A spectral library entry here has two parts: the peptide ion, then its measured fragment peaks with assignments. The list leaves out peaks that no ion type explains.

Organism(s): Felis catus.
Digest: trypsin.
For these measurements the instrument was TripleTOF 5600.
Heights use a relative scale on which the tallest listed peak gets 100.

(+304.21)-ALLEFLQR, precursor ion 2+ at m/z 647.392
175.120   100 [y1]
303.182   30 [y2]
376.248   92 [b1]
489.334   50 [b2]
563.323   35 [y4]
692.378   33 [y5]
805.452   43 [y6]
918.534   86 [y7]
Confidence: secure

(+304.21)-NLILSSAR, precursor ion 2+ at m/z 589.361
158.090   4 [y1-NH3]
175.120   9 [y1]
403.191   3 [y4-NH3]
419.253   16 [b1]
420.222   4 [y4]
504.349   3 [a2]
532.341   14 [b2]
533.305   9 [y5]
580.846   3 [prec-NH3++]
617.425   3 [a3]
645.416   7 [b3]
646.387   9 [y6]
758.503   5 [b4]
759.479   7 [y7]
1177.726   100 [prec]
Confidence: secure

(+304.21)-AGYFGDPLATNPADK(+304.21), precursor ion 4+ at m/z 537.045
136.075   100 [Y immonium]
183.149   22 [PL-CO internal]
211.144   16 [PL internal]
305.213   17 [intact tag]
376.247   30 [b1]
433.265   39 [b2]
451.317   96 [y1]
548.340   24 [y2-H2O]
566.351   28 [y2]
568.344   21 [a3]
596.333   54 [b3]
734.431   24 [y4]
915.454   30 [b6]
Confidence: probable

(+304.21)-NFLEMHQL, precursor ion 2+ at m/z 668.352
110.073   62 [H immonium]
243.134   21 [y2-NH3]
397.220   18 [y3]
419.252   42 [b1]
566.326   35 [b2]
679.400   22 [b3]
790.456   15 [b4-H2O]
808.449   100 [b4]
911.492   16 [a5]
939.503   37 [b5]
1076.551   14 [b6]
1204.586   14 [b7]
Confidence: secure

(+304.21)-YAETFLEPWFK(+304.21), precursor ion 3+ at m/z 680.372
136.078   31 [Y immonium]
159.092   28 [W immonium]
305.211   36 [intact tag]
451.319   100 [y1]
468.272   22 [b1]
539.303   25 [b2]
598.389   24 [y2]
668.352   17 [b3]
Confidence: secure

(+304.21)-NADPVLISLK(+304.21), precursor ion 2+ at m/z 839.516
305.209   5 [intact tag]
310.210   4 [PVL internal]
419.252   21 [b1]
451.315   19 [y1]
462.297   4 [a2]
490.286   15 [b2]
564.398   7 [y2]
588.296   3 [b3-NH3]
605.314   88 [b3]
651.425   22 [y3]
801.444   10 [b5]
914.532   7 [b6]
1027.587   8 [b7]
1073.712   33 [y7]
1096.620   3 [b8-H2O]
1114.622   3 [b8]
1678.018   100 [prec]
Confidence: secure